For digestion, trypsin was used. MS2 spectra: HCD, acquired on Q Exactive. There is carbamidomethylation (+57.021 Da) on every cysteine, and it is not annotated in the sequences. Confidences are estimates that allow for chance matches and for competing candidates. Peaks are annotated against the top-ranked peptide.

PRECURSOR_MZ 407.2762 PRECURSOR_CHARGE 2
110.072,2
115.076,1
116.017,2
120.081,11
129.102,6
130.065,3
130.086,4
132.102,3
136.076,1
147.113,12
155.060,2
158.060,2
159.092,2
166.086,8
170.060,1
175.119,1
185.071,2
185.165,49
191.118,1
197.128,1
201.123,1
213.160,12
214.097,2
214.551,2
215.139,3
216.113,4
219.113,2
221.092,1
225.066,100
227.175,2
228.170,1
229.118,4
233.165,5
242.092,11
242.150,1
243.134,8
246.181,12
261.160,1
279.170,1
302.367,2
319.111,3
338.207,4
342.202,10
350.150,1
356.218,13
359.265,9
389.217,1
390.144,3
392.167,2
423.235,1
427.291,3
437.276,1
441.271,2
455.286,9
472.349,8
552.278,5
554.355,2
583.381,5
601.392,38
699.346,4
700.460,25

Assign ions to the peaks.
147.11 (y1 +K), 246.18 (y2 +V), 359.27 (y3 +L), 472.35 (y4 +I), 601.39 (y5 +E), 700.46 (y6 +V), 213.16 (b2 +IV), 342.20 (b3 +E), 455.29 (b4 +I), 129.10 (y1-H2O), 130.09 (y1-NH3), 228.17 (y2-H2O), 583.38 (y5-H2O), 437.28 (b4-H2O), 185.17 (a2), 427.29 (a4), 201.12 (int VE-CO), 215.14 (int EI-CO), 227.18 (int IL), 229.12 (int VE), 243.13 (int EI), 338.21 (int EIL-H2O), 356.22 (int EIL)

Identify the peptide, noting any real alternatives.
IVEILVK
Confidence: 99%